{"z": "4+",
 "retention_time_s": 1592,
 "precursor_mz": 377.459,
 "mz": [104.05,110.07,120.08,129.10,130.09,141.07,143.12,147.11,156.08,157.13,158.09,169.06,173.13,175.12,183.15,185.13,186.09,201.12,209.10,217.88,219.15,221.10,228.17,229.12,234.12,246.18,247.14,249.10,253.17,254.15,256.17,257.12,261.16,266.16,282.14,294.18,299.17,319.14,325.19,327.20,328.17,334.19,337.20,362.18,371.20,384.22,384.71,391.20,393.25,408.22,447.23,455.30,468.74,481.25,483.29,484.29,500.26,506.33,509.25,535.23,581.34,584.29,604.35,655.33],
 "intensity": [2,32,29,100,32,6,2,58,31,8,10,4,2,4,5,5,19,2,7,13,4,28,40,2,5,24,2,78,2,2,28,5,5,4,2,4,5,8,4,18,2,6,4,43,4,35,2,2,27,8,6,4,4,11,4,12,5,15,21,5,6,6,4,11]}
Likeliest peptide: [+57.0215]-VVAGVANALAHKYH
Reliability: fair, 75%
Alternatives: n/a
Observed mass: 1505.807 Da
Peaks accounted for:
110.07 immonium H
129.10 a1
156.08 y1
228.17 a2
256.17 b2
257.12 int. ANA
299.17 int. NAL
319.14 y2
327.20 b3
328.17 y5 2+
337.20 int. AHK
384.22 b4
384.71 y6 2+
447.23 y3
455.30 a5
468.74 y8-NH3 2+
483.29 b5
500.26 int. AHKY
584.29 y4
655.33 y5

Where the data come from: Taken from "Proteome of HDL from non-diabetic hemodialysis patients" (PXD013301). This sample is of Homo sapiens origin. The study characterises the protein composition of HDL particles isolated from plasma of non-diabetic hemodialysis patients and compares it with HDL from healthy potential kidney donors. Label-free quantification identifies HDL proteins that are more or less abundant in hemodialysis patients. Sample details: material: HDL from plasma; clinical group: hemodialysis, non-diabetic. The peptides result from digestion with trypsin. Source instrument: Q Exactive.